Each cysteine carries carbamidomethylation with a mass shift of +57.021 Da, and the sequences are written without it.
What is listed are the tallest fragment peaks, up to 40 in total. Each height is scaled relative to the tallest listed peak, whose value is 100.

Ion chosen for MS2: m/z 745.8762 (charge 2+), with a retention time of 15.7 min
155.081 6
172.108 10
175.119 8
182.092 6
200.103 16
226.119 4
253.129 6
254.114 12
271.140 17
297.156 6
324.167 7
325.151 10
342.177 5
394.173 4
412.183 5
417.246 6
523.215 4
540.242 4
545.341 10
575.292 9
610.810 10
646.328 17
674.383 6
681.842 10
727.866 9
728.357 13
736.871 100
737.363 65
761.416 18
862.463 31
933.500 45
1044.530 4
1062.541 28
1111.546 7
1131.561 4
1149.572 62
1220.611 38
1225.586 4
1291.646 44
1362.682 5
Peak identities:
172.11: a2
175.12: y1
182.09: b2-H2O
200.10: b2
253.13: b3-H2O
254.11: b3-NH3
271.14: b3
324.17: b4-H2O
325.15: b4-NH3
342.18: b4
412.18: b5-NH3
417.25: y3
540.24: b6-H2O
545.34: y4
575.29: y10^2
610.81: y11^2
646.33: y12^2
674.38: y5
681.84: y13^2
736.87: precursor-H2O^2
737.36: precursor-NH3^2
761.42: y6
862.46: y7
933.50: y8
1044.53: y9-H2O
1062.54: y9
1131.56: y10-H2O
1149.57: y10
1220.61: y11
1291.65: y12
1362.68: y13
Match: QAAASEATSEKLER
Assignment confidence: 99%
Modified residues: none | Chemical formula: C60H103N19O25 | Share of listed intensity explained: 91% | Bonds covered: 12 of 13 | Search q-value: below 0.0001 | Protein match: Transmembrane protein (TGME49_313080, A0A125YIQ9) | Location: 164-177 | Species: Toxoplasma gondii | Measured neutral mass: 1489.738 Da

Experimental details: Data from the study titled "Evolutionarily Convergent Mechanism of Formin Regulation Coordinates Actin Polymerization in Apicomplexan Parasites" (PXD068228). Sample from Toxoplasma gondii ME49. The sample: strain: ME49; extract: in-gel tryptic digest. Digestion was done with trypsin. The experiment used Orbitrap Eclipse as its mass spectrometer.